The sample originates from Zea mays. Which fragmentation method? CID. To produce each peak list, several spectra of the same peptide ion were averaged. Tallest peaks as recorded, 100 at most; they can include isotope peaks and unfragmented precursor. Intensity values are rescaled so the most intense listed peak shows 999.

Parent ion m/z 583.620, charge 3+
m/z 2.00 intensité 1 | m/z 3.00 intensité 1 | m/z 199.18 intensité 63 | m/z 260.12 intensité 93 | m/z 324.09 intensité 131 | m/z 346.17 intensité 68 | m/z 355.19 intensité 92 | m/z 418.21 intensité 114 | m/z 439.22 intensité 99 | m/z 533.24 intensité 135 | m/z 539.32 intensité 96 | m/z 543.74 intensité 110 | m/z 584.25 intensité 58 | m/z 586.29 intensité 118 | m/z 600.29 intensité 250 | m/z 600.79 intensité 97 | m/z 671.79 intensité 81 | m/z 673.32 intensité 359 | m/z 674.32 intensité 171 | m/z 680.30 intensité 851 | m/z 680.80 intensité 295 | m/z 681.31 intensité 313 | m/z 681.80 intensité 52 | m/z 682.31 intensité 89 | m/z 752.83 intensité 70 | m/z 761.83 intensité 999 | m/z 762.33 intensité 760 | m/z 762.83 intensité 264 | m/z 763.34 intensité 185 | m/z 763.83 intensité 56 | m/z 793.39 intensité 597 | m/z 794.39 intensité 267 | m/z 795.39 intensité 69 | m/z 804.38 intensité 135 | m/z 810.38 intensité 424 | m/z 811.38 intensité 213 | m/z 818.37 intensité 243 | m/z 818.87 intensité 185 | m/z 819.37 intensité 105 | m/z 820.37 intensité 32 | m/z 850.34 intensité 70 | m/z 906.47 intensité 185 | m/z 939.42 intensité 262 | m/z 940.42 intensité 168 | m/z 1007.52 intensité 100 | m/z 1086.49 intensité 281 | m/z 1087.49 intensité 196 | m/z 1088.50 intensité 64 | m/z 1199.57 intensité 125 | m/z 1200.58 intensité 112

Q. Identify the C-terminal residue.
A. R, arginine.

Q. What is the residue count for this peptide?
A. 13 residues.

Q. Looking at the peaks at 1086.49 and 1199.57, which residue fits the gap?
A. Spacing 113.08 -> leucine or isoleucine (L/I), residue mass 113.08.

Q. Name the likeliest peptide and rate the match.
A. IIYC[Carbamidomethyl]LFEHSFYTR
P(correct): 99%

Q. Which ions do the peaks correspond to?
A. 439.22 y3+ | 586.29 y4+ | 673.32 y5+ | 810.38 y6+ | 939.42 y7+ | 1086.49 y8+ | 543.74 y8++ | 1199.57 y9+ | 600.29 y9++ | 680.30 y10++ | 761.83 y11++ | 818.37 y12++ | 671.79 y10-NH3++ | 752.83 y11-H2O++ | 199.18 a2+ | 324.09 internal-YC[Carbamidomethyl] | 584.25 internal-YC[Carbamidomethyl]LF | 600.79 y9++ iso1 | 674.32 y5+ iso1 | 680.80 y10++ iso1 | 681.31 y10++ iso2 | 681.80 y10++ iso3 | 762.33 y11++ iso1 | 762.83 y11++ iso2 | 763.34 y11++ iso3 | 811.38 y6+ iso1 | 818.87 y12++ iso1 | 819.37 y12++ iso2 | 940.42 y7+ iso1 | 1087.49 y8+ iso1 | 1088.50 y8+ iso2 | 1200.58 y9+ iso1

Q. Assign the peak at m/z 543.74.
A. At m/z 543.74 the ion is y8++, which denotes the last 8 residues (FEHSFYTR), charge 2+.

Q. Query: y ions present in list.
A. y3, y4, y5, y6, y7, y8, y9, y10, y11 and y12.

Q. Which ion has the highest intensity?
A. The annotation at m/z 761.83 is y11++, which stands for the last 11 residues (YCLFEHSFYTR), charge 2+.